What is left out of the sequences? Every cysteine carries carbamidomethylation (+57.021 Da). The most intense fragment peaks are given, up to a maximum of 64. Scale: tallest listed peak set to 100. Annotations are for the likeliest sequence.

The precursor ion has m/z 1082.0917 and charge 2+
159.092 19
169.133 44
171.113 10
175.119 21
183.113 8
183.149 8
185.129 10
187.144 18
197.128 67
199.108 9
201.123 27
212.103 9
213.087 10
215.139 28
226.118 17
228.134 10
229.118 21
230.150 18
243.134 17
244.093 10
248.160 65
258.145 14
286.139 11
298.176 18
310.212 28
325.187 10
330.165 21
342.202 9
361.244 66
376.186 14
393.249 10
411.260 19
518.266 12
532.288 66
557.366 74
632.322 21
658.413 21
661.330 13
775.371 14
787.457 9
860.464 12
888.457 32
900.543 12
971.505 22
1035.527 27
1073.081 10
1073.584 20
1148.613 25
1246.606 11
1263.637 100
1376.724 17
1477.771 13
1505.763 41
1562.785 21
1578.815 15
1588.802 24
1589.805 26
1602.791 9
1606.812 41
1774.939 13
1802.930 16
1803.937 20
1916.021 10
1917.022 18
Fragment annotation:
248.160 y2 +TK
361.244 y3 +L
557.366 y5 +PV
658.413 y6 +T
787.457 y7 +E
900.543 y8 +I
532.288 b4
661.330 b5 +E
775.371 b6 +N
888.457 b7 +L
1035.527 b8 +F
1148.613 b9 +L
1263.637 b10 +D
632.322 b10 2+
1376.724 b11 +I
1505.763 b12 +E
1606.812 b13 +T
1802.930 b15 +PV
1916.021 b16 +L
230.150 y2-H2O
1246.606 b10-NH3
1588.802 b13-H2O
860.464 a7
1477.771 a12
1578.815 a13
1774.939 a15
1073.081 precursor-H2O 2+
1073.584 precursor-NH3 2+
169.133 int PV-CO
171.113 int TP-CO
187.144 int LT-CO
197.128 int PV
199.108 int TP
201.123 int LD-CO
215.139 int LT
228.134 int NL
229.118 int LD
243.134 int IE
244.093 int EN
298.176 int TPV
310.212 int PVL
342.202 int LDI
376.186 int FLD
411.260 int TPVL
1589.805 b13-H2O 13C
1803.937 b15 13C
1917.022 b16 13C
Rank 1: RFLDENLFLDIETPVLTK (confident, 99%)
PTMs: none; Theoretical neutral mass: 2162.1623 Da; Mass error: +3.0 ppm; Explained intensity: 84%; Backbone bonds with an ion: 12 of 17; Source protein: Aspartate--tRNA ligase (aspS, B6EGJ1); Protein's organism: Aliivibrio salmonicida; Neutral mass: 2162.169 Da; Residues whose order the peaks leave open: R1-D4, P14-V15, T17-K18

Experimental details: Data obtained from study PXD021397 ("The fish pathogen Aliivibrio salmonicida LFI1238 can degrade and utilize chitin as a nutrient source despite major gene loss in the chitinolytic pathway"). Organism(s): Aliivibrio salmonicida LFI1238. Conditions of this sample: strain: LFI1238; medium: minimal medium with 1% beta-chitin as sole carbon source; time: mid-exponential phase. Proteolytic enzyme: trypsin. Instrument and fragmentation method: Q Exactive, HCD.